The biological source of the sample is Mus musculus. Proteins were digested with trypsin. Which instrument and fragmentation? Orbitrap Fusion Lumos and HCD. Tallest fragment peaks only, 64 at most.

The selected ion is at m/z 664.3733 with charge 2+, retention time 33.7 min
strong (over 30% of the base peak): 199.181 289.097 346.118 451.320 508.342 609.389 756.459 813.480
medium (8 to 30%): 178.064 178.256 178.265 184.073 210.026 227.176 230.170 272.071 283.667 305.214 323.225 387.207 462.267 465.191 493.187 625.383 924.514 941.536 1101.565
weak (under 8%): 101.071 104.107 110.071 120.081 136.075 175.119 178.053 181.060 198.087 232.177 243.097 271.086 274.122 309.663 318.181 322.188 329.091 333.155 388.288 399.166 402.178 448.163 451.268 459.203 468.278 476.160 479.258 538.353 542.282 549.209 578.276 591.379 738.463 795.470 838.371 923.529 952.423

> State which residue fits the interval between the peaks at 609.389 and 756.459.
The spacing of 147.070 matches phenylalanine (F), whose residue mass is 147.068.

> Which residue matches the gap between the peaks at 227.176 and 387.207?
Taking the difference yields 160.031, in agreement with cysteine (C) with carbamidomethylation, residue mass 160.031.

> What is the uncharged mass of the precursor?
First m/z − 1.00728, then × 2: 1326.732 Da.

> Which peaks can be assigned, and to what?
451.320: y1 +K[TMTpro]; 508.342: y2 +G; 609.389: y3 +T; 756.459: y4 +F; 813.480: y5 +G; 941.536: y6 +Q; 1101.565: y7 +C[Carbamidomethyl]; 227.176: b2 +II; 387.207: b3 +C[Carbamidomethyl]; 591.379: y3-18; 795.470: y5-18; 923.529: y6-18; 924.514: y6-17; 462.267: y6-18(2+); 542.282: y7-18(2+); 199.181: a2; 274.122: IC[Carbamidomethyl] internal; 289.097: C[Carbamidomethyl]Q internal; 333.155: QGF internal; 346.118: C[Carbamidomethyl]QG internal; 459.203: IC[Carbamidomethyl]QG internal; 493.187: C[Carbamidomethyl]QGF internal; 101.071: immonium Q; 120.081: immonium F; 305.214: cleaved tag

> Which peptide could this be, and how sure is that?
IIC[Carbamidomethyl]QGFTGK[TMTpro] (confidence 0.99)

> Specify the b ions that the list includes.
b2 and b3.

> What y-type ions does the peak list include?
y1, y2, y3, y4, y5, y6 and y7.

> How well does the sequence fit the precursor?
Theory gives m/z 664.3718; the error is then +2.3 ppm.